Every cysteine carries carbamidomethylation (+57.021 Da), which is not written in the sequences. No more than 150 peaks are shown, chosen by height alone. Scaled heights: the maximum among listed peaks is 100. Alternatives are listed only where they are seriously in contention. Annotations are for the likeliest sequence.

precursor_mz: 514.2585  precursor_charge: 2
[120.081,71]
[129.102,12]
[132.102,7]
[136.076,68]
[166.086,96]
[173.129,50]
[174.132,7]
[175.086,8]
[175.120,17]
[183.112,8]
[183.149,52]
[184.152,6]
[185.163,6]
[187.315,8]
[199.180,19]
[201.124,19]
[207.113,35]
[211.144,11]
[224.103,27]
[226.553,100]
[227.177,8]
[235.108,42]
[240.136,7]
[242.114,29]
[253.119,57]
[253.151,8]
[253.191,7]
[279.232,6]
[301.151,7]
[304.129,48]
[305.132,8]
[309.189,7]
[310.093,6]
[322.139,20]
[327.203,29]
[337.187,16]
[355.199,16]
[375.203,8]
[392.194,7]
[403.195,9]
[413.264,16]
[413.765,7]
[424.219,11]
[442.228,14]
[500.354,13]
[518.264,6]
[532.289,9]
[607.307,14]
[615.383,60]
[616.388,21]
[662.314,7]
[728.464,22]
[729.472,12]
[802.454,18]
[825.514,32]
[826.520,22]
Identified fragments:
  166.086 y1
  253.119 y2
  607.307 y6
  235.108 b2
  322.139 b3
  518.264 b5
  662.314 b7
  304.129 b3-H2O
  403.195 b4-H2O
  207.113 a2
  173.129 SI-CO internal
  183.112 SI-H2O internal
  201.124 SI internal
  224.103 PGS-H2O internal
  242.114 PGS internal
  355.199 ASVP internal
  442.228 PGSIS internal
  120.081 immonium F
  136.076 immonium Y
  174.132 SI-CO internal M+1
  305.132 b3-H2O M+1
Likeliest peptide: YASVPGSISF, 0.99
Calculated monoisotopic mass: 1026.5022 Da
Error: +0.2 ppm
Intensity explained: 52%
Cleavages seen: 7 of 9
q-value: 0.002
Source protein: PLP-dependent aminotransferase family protein (CBS1_01045, A0ABX5QUP2)
Location: 25-34
Organism: Fervidobacterium changbaicum
Measured neutral mass: 1026.502 Da
Order not fixed by the main ion series: Y1-A2, G6-S7

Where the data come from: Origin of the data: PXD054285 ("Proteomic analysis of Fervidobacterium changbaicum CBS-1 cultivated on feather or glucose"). The sample was sourced from Fervidobacterium changbaicum. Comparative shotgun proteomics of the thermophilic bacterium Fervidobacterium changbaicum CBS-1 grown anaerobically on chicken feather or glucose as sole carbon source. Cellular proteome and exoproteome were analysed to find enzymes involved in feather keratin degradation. Recorded for this sample: strain: CBS-1; genome: CP026721. Enzyme used for proteolysis: trypsin. Data acquired on Orbitrap Exploris 480.